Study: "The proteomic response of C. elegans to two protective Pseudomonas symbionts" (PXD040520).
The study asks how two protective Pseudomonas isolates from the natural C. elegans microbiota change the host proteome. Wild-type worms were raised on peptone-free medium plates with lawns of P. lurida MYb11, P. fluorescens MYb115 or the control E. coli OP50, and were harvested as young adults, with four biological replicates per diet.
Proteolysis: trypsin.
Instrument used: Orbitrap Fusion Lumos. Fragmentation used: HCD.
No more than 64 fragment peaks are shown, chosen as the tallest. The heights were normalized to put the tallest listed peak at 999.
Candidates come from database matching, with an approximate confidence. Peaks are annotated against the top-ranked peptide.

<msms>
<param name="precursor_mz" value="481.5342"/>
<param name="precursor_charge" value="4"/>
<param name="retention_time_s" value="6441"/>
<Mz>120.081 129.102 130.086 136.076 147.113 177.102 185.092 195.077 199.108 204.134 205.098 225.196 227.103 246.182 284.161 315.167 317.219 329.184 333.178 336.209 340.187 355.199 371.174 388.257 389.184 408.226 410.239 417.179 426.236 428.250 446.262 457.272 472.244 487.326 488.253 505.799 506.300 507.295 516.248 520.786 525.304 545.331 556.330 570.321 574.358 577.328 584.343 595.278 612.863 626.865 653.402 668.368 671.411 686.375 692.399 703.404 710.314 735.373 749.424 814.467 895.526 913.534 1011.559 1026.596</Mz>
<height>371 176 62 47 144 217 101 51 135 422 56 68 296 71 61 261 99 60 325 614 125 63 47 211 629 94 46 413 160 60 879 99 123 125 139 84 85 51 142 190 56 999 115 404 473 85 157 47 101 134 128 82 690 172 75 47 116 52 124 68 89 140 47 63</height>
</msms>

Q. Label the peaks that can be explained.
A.
- 147.113: y1
- 246.182: y2
- 317.219: y3
- 388.257: y4
- 487.326: y5
- 574.358: y6
- 671.411: y7
- 336.209: y7(2+)
- 472.244: b4
- 686.375: b6
- 814.467: b7
- 913.534: b8
- 457.272: b8(2+)
- 505.799: b9(2+)
- 570.321: b10(2+)
- 626.865: b11(2+)
- 129.102: y1-H2O
- 130.086: y1-NH3
- 653.402: y7-H2O
- 227.103: b2-NH3
- 340.187: b3-NH3
- 668.368: b6-H2O
- 895.526: b8-H2O
- 284.161: int(PSV)
- 329.184: int(SVAA)
- 355.199: int(PSVA)
- 426.236: int(PSVAA)
- 525.304: int(PSVAAV)
- 506.300: b9(2+) 13C

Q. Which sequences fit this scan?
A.
* KDLDTIKVPELPSVAAVK (0.99)

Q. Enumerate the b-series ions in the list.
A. b4, b6, b7, b8, b9, b10 and b11.

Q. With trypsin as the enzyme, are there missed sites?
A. 2, C-terminal to K1 and K7.